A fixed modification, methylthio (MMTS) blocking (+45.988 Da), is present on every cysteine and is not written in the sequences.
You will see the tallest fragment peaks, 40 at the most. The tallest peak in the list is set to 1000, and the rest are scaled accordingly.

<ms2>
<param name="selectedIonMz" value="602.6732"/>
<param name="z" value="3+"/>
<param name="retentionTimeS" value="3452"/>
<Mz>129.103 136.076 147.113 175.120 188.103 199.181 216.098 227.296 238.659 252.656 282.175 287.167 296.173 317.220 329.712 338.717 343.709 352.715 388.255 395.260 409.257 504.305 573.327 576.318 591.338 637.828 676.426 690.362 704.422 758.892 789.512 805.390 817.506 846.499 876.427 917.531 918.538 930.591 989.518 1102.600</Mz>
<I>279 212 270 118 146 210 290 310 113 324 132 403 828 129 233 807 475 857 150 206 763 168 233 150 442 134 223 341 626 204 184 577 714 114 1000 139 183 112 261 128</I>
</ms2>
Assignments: 129.103: y1-H2O, 147.113: y1, 175.120: b3-H2O²⁺, 252.656: b4²⁺, 287.167: b5-H2O²⁺, 296.173: b5²⁺, 317.220: y3, 343.709: b6-H2O²⁺, 352.715: b6²⁺, 388.255: y4, 409.257: b7²⁺, 504.305: b4, 573.327: b5-H2O, 576.318: y6, 591.338: b5, 676.426: a6, 690.362: y7, 704.422: b6, 789.512: a7, 805.390: y8, 817.506: b7, 876.427: y9, 930.591: b8, 989.518: y10, 1102.600: y11
Candidate: RPIHSILIAN[+0.9840]NGMAAVK, 75%; or RPIHSILIANN[+0.9840]GMAAVK, 25%
These differ only in where the modification sits.

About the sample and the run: The sample under study is from Arabidopsis thaliana. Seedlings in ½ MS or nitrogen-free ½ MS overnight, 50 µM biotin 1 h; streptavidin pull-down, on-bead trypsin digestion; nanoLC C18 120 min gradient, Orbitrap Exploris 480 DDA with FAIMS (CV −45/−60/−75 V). Recorded for this sample: strain: Col-0; material: seedlings, 7-day-old; extract: streptavidin pull-down of biotinylated proteins, on-bead trypsin digest. The digest was prepared with trypsin. MS2 spectra: HCD, acquired on Orbitrap Exploris 480.